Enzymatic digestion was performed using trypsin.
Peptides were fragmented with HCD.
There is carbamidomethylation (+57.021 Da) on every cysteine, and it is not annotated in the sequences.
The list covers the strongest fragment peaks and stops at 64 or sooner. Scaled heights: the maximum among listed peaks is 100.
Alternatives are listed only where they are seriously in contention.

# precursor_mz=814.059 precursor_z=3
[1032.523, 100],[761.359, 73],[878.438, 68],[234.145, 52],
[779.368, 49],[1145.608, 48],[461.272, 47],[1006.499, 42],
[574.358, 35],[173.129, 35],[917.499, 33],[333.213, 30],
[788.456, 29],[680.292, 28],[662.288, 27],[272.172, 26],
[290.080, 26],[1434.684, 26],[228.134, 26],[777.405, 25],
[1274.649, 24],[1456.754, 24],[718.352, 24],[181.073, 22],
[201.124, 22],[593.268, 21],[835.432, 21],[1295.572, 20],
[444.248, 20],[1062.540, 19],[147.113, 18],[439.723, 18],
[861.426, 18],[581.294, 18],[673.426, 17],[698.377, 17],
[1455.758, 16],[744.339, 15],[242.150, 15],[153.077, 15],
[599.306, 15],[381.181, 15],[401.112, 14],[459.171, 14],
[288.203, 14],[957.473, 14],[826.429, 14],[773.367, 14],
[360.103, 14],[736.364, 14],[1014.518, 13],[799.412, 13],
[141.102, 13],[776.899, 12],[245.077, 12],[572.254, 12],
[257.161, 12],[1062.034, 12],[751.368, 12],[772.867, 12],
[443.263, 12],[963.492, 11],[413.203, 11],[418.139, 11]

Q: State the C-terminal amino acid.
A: Lysine [K].

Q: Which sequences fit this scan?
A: {"[Carbamyl]-HPSVESVVQCEIDEDVIQVSK": "99%"}

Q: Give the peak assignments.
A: 147.11 = y1; 153.08 = a1; 181.07 = b1; 228.13 = int(VQ); 234.15 = y2; 242.15 = int(IQ); 245.08 = int(DE); 290.08 = int(CE); 333.21 = y3; 360.10 = int(DED); 381.18 = b7-H2O^2+; 413.20 = int(PSVE); 418.14 = int(QCE); 439.72 = b8^2+; 443.26 = y4-H2O; 444.25 = y4-NH3; 459.17 = int(DEDV); 461.27 = y4; 574.36 = y5; 593.27 = b5; 599.31 = int(PSVESV); 662.29 = b6-H2O; 673.43 = y6; 761.36 = b7-H2O; 772.87 = y13-H2O^2+; 773.37 = y13-NH3^2+; 779.37 = b7; 788.46 = y7; 878.44 = b8; 917.50 = y8; 1006.50 = b9; 1014.52 = y9-H2O; 1032.52 = y9; 1145.61 = y10; 1274.65 = y11; 1295.57 = b11; 1434.68 = y12

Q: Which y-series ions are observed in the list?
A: y1, y2, y3, y4, y5, y6, y7, y8, y9, y10, y11 and y12.

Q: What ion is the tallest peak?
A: The peak at m/z 1032.523 is assigned to y9, which represents the last 9 residues (DEDVIQVSK), charge 1+.

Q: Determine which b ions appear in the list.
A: b1, b5, b7, b8, b9 and b11.

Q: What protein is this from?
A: Spermidine synthase (SRM, P19623), residues 114 to 134.